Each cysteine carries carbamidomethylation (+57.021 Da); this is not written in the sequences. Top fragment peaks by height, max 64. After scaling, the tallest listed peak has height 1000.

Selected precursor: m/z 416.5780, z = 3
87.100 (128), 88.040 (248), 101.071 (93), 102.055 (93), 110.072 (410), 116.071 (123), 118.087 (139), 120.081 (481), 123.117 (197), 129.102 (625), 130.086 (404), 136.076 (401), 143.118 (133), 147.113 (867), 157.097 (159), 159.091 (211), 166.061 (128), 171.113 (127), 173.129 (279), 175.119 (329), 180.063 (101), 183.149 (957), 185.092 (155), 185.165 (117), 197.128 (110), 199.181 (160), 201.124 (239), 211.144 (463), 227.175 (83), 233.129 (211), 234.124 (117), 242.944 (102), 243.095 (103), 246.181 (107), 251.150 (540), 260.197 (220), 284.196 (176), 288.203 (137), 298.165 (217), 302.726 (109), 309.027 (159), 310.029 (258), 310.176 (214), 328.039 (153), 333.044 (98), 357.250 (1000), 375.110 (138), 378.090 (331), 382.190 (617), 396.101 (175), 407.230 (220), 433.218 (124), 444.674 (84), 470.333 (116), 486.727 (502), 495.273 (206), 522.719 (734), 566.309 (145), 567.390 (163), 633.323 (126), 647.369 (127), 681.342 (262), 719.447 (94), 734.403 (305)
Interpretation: LHMLADPLPIK, probability 99%
Calculated monoisotopic mass: 1246.7108 Da
Precursor mass error: +1.1 ppm
Share of listed intensity explained: 37%
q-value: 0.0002
Neutral mass: 1246.712 Da
Stretches of unproven order: L1-H2
Assignments:
| m/z | ion |
|---|---|
| 88.040 | imm D |
| 110.072 | imm H |
| 129.102 | y1-H2O |
| 130.086 | y1-NH3 |
| 147.113 | y1 |
| 251.150 | b2 |
| 260.197 | y2 |
| 284.196 | y5++ |
| 357.250 | y3 |
| 382.190 | b3 |
| 470.333 | y4 |
| 495.273 | b4 |
| 566.309 | b5 |
| 567.390 | y5 |
| 681.342 | b6 |

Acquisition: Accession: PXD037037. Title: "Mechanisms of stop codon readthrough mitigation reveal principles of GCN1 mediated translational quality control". The study's record names Caenorhabditis elegans and Homo sapiens. The peptides come from proteins digested with trypsin. Spectra were recorded on Q Exactive HF using HCD fragmentation.